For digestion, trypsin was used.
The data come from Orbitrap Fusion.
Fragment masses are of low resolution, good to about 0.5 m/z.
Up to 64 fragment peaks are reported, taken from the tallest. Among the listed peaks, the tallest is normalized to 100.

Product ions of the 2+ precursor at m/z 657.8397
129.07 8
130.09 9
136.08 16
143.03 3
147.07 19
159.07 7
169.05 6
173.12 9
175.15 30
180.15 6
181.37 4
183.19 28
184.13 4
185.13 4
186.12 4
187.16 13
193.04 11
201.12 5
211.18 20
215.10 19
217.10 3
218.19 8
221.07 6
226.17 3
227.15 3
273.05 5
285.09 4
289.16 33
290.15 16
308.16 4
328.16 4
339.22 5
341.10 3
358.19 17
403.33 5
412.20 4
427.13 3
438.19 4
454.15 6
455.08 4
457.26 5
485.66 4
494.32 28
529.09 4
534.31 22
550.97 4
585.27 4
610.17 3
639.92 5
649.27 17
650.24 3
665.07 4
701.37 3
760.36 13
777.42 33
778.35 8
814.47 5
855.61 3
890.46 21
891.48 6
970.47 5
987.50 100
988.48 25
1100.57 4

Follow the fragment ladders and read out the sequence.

With m/z 657.8397 and charge 2+, the precursor has a neutral mass of 1313.665 Da.

Here is the y series, read from the C-terminus and starting from water plus a proton (19.018):
y1 175.15: +156.13 = R
y2 290.15: +115.00 = D
y3 403.33: +113.18 = L/I
y4 534.31: +130.98 = M
y5 649.27: +114.96 = D
y6 777.42: +128.15 = K/Q
y7 890.46: +113.04 = L/I
y8 987.50: +97.04 = P
y9 1100.57: +113.07 = L/I
The gap from the last y ion to the whole peptide (MH+) is 214.10, which corresponds to a gap that may be D + V, or L/I + T (this step gives no order)

b-ion ladder, read starting at the N-terminus, from a single proton (1.007):
b2 215.10: +214.09 = a gap that may be D + V, or L/I + T (this step gives no order)
b3 328.16: +113.06 = L/I

What the steps support is [214.09 Da]LPL(K/Q)DMLDR; they leave the rest open. Leu and Ile weigh the same, so both are written L.

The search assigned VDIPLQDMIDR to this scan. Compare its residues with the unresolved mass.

214.09 = VD (calculated 214.095)
Total: 1313.665 Da calculated, 1313.665 Da from the precursor.

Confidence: very strong
Ion assignments: y1 175.15, y2 290.15, y3 403.33, y4 534.31, y5 649.27, y6 777.42, y7 890.46, y8 987.50, y8^2+ 494.32, y9 1100.57, y9^2+ 550.97, b2 215.10, b3 328.16, y2-17 273.05, y6-17 760.36, y8-17 970.47, a2 187.16, y5 M+1 650.24, y6 M+1 778.35, y7 M+1 891.48, y8 M+1 988.48